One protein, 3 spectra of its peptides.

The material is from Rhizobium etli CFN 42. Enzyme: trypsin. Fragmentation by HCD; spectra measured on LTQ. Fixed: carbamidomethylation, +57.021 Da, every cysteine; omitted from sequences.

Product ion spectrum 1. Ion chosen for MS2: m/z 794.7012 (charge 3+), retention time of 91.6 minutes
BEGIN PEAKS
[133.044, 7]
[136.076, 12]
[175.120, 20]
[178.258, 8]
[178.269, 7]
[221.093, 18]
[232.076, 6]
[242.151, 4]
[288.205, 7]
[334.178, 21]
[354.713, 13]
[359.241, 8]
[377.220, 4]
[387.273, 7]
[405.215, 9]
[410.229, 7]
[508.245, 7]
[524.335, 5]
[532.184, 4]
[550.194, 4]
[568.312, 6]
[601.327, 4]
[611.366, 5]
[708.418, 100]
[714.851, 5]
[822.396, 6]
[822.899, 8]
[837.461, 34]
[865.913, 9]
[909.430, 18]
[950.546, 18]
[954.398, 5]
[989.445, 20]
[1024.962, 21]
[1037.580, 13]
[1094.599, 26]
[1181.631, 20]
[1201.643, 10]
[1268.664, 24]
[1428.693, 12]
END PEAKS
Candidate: YGIACSSGSACSSGSLEPSHVLR, confident
What each peak is:
175.120	y1
288.205	y2
387.273	y3
524.335	y4
611.366	y5
708.418	y6
354.713	y6 2+
837.461	y7
950.546	y8
1037.580	y9
1094.599	y10
1181.631	y11
1268.664	y12
1428.693	y13
714.851	y13 2+
822.396	y16 2+
865.913	y17 2+
909.430	y18 2+
989.445	y19 2+
1024.962	y20 2+
221.093	b2
334.178	b3
405.215	b4
954.398	b10
410.229	y7-H2O 2+
377.220	a4
232.076	internal AC
242.151	internal GIA
133.044	imm. C(cam)
136.076	imm. Y
822.899	y16 2+ M+1

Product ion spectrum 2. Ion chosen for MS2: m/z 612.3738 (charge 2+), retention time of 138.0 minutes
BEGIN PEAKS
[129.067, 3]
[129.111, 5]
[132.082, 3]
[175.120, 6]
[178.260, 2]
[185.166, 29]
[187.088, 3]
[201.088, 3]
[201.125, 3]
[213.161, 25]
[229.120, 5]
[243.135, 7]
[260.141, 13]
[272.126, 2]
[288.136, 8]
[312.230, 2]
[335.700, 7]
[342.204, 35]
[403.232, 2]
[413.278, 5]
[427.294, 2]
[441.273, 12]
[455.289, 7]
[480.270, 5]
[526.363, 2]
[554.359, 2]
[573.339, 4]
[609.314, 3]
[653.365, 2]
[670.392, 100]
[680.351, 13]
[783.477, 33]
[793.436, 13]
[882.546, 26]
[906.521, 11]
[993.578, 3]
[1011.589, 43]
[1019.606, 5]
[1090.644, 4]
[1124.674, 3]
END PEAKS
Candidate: VLEVLPGIVER, confident
What each peak is:
175.120	y1
403.232	y3
573.339	y5
670.392	y6
335.700	y6 2+
783.477	y7
882.546	y8
1011.589	y9
1124.674	y10
213.161	b2
342.204	b3
441.273	b4
554.359	b5
653.365	y6-NH3
993.578	y9-H2O
185.166	a2
413.278	a4
526.363	a5
201.125	internal EV-CO
229.120	internal EV
243.135	internal LE
455.289	internal LEVL
Probable second peptide in the scan: TWEEAEALLIAEHPAR/3 at m/z 612.65, with b2 288.136, y4 480.270, y5 609.314, y6 680.351, y7 793.436, y8 906.521, y9 1019.606, y10 1090.644

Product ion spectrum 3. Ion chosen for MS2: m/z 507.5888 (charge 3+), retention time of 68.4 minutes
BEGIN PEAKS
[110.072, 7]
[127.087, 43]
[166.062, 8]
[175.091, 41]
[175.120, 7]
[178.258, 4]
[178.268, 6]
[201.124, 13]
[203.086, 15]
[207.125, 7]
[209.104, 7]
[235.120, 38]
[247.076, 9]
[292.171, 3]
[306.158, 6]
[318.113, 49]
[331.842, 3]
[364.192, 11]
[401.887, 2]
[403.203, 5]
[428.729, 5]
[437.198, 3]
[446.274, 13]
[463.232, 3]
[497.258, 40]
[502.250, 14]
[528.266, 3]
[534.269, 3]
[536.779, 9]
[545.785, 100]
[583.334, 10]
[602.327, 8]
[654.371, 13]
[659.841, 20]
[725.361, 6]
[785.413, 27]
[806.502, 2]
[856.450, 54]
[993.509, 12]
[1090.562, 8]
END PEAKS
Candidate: AMDIPHAMAHGTIR, confident
What each peak is:
175.120	y1
446.274	y4
583.334	y5
292.171	y5 2+
654.371	y6
785.413	y7
856.450	y8
428.729	y8 2+
993.509	y9
497.258	y9 2+
1090.562	y10
545.785	y10 2+
602.327	y11 2+
401.887	y11 3+
659.841	y12 2+
725.361	y13 2+
203.086	b2
318.113	b3
536.779	y10-H2O 2+
175.091	a2
207.125	internal PH-CO
209.104	internal HA
235.120	internal PH
247.076	internal MD
306.158	internal PHA
437.198	internal PHAM
463.232	internal DIPH
110.072	imm. H

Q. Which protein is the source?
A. Cysteine desulfurase (RHE_PD00222, Q79BF2).

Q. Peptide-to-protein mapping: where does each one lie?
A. YGIACSSGSACSSGSLEPSHVLR (316-338), AMDIPHAMAHGTIR (339-352), VLEVLPGIVER (367-377).

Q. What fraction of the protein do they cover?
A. 12% of the protein: 48 of 398 residues.